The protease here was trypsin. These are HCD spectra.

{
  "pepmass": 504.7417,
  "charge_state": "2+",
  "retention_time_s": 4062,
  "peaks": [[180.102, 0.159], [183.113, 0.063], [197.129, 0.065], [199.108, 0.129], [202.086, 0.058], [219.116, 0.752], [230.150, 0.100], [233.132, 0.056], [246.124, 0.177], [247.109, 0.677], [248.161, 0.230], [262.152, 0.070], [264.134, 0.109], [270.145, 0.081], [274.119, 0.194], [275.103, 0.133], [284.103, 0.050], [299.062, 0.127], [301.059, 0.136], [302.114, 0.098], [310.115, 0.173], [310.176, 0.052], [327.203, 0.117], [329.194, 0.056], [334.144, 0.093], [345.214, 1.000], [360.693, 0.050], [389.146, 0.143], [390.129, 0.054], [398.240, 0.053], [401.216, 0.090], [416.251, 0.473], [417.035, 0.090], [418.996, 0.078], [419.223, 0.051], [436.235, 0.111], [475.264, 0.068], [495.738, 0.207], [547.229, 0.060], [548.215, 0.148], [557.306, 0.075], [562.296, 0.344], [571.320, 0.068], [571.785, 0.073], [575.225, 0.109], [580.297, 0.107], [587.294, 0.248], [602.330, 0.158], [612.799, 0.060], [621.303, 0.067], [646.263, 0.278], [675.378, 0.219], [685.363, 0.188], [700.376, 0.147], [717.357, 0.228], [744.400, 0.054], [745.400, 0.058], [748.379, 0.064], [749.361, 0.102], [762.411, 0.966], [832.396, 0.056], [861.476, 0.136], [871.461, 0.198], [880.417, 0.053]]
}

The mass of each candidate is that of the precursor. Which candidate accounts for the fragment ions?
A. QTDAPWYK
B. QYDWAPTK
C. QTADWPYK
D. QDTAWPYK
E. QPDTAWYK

Best fit: B

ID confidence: firm
Identified fragments: y_2 at 248.161, y_3 at 345.214, y_4 at 416.251, y_5 at 602.330, y_6 at 717.357, y_7 at 880.417, y_2-H2O at 230.150, y_3-H2O at 327.203, y_4-H2O at 398.240, b_2-H2O at 274.119, b_2-NH3 at 275.103, b_3-H2O at 389.146, b_3-NH3 at 390.129, b_4-H2O at 575.225, b_5-H2O at 646.263, a_2 at 264.134, precursor-H2O^2+ at 495.738, internal APT at 270.145
Looks chimeric with: M[+15.9949]VSISNVSR, charge 2, m/z 504.76; its peaks: y_2 at 262.152, b_3 at 334.144, y_4 at 475.264, y_5 at 562.296, y_6 at 675.378, y_7 at 762.411, y_8 at 861.476